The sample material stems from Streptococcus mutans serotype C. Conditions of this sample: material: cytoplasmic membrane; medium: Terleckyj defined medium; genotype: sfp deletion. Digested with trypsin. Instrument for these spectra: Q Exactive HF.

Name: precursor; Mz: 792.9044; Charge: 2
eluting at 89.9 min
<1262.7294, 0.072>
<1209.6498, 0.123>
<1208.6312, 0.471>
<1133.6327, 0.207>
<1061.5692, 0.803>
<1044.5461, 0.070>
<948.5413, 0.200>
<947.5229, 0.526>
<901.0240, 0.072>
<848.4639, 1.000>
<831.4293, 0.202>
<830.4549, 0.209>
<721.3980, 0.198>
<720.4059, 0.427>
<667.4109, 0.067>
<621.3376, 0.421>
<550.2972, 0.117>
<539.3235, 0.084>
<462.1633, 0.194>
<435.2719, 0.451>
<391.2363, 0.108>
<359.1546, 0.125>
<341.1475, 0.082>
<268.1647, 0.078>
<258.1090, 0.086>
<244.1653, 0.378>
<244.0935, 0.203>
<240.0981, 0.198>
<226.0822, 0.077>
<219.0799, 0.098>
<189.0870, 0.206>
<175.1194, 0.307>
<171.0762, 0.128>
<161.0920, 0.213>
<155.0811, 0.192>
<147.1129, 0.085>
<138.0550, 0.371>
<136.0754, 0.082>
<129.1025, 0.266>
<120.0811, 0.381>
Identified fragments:
175.1194 → y1 +R
435.2719 → y3 +FI
550.2972 → y4 +D
621.3376 → y5 +A
720.4059 → y6 +V
848.4639 → y7 +Q
947.5229 → y8 +V
1061.5692 → y9 +N
1208.6312 → y10 +F
189.0870 → b2 +TS
830.4549 → y7-H2O
831.4293 → y7-NH3
1044.5461 → y9-NH3
171.0762 → b2-H2O
258.1090 → b3-H2O
359.1546 → b4-H2O
161.0920 → a2
120.0811 → immonium F
ID: TSSTFNVQVADFIR [99%]
PTMs: none
Formula: C70H109N19O23
Mass error: -0.1 ppm
Share of listed intensity explained: 64%
Species: Streptococcus mutans
Residues whose order the peaks leave open: T1-S2, S3-T4, F12-I13